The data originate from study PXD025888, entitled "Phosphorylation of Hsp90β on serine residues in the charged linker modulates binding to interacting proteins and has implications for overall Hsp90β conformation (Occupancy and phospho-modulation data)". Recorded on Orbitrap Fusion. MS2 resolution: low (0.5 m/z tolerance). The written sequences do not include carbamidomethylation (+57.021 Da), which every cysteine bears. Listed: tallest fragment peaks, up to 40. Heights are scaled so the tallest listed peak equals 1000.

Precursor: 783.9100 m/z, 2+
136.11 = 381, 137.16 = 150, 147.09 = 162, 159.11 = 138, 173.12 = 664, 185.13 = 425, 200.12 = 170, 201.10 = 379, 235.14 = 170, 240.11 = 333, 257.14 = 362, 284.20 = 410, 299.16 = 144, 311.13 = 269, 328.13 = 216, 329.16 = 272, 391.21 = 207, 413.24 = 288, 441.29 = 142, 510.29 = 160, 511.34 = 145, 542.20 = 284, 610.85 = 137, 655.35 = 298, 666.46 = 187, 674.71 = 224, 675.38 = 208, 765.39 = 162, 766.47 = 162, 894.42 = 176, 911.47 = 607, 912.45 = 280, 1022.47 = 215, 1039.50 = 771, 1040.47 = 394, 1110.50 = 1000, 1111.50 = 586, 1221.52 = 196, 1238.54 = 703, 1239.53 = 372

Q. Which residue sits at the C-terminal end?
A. R, that is, arginine.

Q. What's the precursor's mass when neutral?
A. Multiplying (m/z − 1.00728) by 2 gives a neutral mass of 1565.805 Da.

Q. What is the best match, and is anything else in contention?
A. {"SLQQAQQQLEEVR[Label:13C(6)15N(4)]": "confident, 99%"}

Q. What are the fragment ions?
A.
ion	m/z
y1	185.13
y2	284.20
y3	413.24
y4	542.20
y5	655.35
y7	911.47
y8	1039.50
y9	1110.50
y10	1238.54
b2	201.10
b3	329.16
b8	912.45
y6-H2O	765.39
y8-NH3	1022.47
y10-NH3	1221.52
y10-H2O²⁺	610.85
b3-H2O	311.13
b5-H2O	510.29
a2	173.12
b8-H2O or y7-NH3	894.42
y8 iso1	1040.47
y9 iso1	1111.50
y10 iso1	1239.53

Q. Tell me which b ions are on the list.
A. b2, b3 and b8.

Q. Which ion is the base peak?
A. The signal at m/z 1110.50 corresponds to y9, namely the last 9 residues (AQQQLEEVR), charge 1+.

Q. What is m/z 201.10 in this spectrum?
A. m/z 201.10, ion b2, the first 2 residues (SL), charge 1+.